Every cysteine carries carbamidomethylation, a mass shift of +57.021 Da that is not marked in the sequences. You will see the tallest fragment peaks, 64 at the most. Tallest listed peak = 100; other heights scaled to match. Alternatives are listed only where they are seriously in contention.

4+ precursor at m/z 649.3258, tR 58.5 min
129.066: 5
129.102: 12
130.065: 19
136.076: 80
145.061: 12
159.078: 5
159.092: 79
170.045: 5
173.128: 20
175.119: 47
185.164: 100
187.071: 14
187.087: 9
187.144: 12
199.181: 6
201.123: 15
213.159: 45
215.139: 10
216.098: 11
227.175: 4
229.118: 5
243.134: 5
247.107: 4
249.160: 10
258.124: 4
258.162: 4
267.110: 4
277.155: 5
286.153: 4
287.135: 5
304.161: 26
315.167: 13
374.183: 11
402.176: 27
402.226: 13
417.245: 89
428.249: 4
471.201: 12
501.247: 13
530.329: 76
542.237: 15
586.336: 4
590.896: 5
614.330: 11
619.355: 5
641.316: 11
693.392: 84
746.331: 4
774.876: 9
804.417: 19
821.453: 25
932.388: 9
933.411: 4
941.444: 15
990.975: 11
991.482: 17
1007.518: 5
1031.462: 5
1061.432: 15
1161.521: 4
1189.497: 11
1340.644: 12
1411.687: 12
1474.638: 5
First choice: VLSGAWVGFEHAGFQ[Deamidated]GQ[Deamidated]QYILER
Posterior probability: 95%
Modified residues: deamidation on Q15 and deamidation on Q17
Molecular formula: C120H172N30O35
Calculated mass: 2593.2601 Da
Backbone bonds with an ion: 14 of 22
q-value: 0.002
Source protein: Beta-crystallin A4 (CRYBA4, P53673)
Residues: 49-71
Species: Homo sapiens
Order taken from the database: V1-L2, S3-A5, G8-E10, G13-Q15, G16-Q17
Assignments:
129.066  internal-GA
136.076  imm Y
145.061  internal-SG
159.078  internal-Q[Deamidated]G-CO
159.092  imm W
173.128  internal-LS-CO
175.119  y1+
185.164  a2+
187.071  internal-Q[Deamidated]G
199.181  internal-IL-CO
201.123  internal-LS
213.159  b2+
215.139  internal-LE-CO
216.098  internal-SGA
227.175  internal-IL
243.134  internal-LE
249.160  internal-YI-CO
258.124  internal-AW
267.110  internal-EH
277.155  internal-YI
286.153  y2-H2O+
287.135  y2-NH3+
304.161  y2+
402.176  internal-SGAW
402.226  y6-H2O++
417.245  y3+
428.249  b5+
471.201  internal-GFEH
530.329  y4+
586.336  a6+
614.330  b6+
693.392  y5+
774.876  y13++
804.417  y6-NH3+
821.453  y6+
941.444  y16++
990.975  y17++
991.482  y17++ isotope
1007.518  y8+
1340.644  y11+
1411.687  y12+

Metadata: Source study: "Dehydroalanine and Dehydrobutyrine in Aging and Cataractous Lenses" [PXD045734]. The sample was obtained from Homo sapiens. Sample details: material: lens fiber cells; extract: urea-insoluble fraction; lens region: outer nucleus. Proteins were proteolysed with trypsin. Tandem mass spectra were obtained on Q Exactive by means of HCD fragmentation.